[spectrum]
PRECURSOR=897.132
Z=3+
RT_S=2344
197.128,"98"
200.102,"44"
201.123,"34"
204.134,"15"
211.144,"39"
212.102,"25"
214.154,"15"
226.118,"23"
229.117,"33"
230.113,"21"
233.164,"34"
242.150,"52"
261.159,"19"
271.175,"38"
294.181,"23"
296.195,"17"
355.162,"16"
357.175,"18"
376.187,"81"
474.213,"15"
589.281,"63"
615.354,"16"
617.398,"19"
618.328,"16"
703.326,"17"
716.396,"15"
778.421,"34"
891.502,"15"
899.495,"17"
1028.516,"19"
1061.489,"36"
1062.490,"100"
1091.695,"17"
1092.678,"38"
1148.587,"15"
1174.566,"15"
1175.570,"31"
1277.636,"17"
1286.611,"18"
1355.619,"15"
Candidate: QLTPLYPQETQLEEQLYQQALR
Certainty: probable
Modifications: none
Elemental formula: C120H189N31O39
Theoretical neutral mass: 2688.3759 Da
Explained intensity: 18%
Bond coverage: 7 of 21
Source protein: Serine--tRNA ligase, mitochondrial (Sars2, Q9JJL8)
Residues: 148-169
Protein's organism: Mus musculus
Measured neutral mass: 2688.374 Da
Ion assignments:
* 615.354 = y5
* 778.421 = y6
* 891.502 = y7
* 1148.587 = y9
* 1277.636 = y10
* 242.150 = b2
* 716.396 = b6
* 271.175 = y2-NH3
* 214.154 = a2

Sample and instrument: The sample originates from Mus musculus. Conditions of this sample: run type: fraction series; material: testis mitochondria; genotype: ClpP knockout; extract: digitonin-solubilised mitochondrial complexes, blue native gel slice. The protease used was trypsin. Acquired on Q Exactive with HCD.